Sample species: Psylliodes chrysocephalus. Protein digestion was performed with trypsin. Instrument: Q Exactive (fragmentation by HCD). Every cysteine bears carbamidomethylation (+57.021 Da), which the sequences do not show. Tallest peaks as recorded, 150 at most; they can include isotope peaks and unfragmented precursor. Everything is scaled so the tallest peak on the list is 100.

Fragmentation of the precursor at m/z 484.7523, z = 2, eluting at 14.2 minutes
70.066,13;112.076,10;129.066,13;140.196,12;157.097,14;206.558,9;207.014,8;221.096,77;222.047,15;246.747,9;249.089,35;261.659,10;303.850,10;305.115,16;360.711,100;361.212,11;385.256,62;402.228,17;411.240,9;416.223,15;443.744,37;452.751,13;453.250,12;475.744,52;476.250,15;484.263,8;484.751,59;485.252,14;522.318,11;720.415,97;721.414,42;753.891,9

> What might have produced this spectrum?
M(ox)TPTHPIR (probable, 90%)

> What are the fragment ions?
- 70.066: imm P
- 221.096: a2
- 249.089: b2
- 261.659: y4++
- 360.711: y6++
- 361.212: y6++ M+1
- 385.256: y3
- 402.228: y7-H2O++
- 411.240: y7++
- 452.751: precursor-CH4SO++
- 453.250: precursor-CH4SO++ M+1
- 475.744: precursor-H2O++
- 476.250: precursor-H2O++ M+1
- 484.751: precursor++
- 485.252: precursor++ M+1
- 522.318: y4
- 720.415: y6
- 721.414: y6 M+1

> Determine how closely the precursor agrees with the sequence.
The calculated m/z comes out at 484.7527, for an error of -0.9 ppm.

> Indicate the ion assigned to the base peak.
That's y6++ at m/z 360.711, in other words the last 6 residues (PTHPIR), charge 2+.

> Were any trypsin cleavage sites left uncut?
None.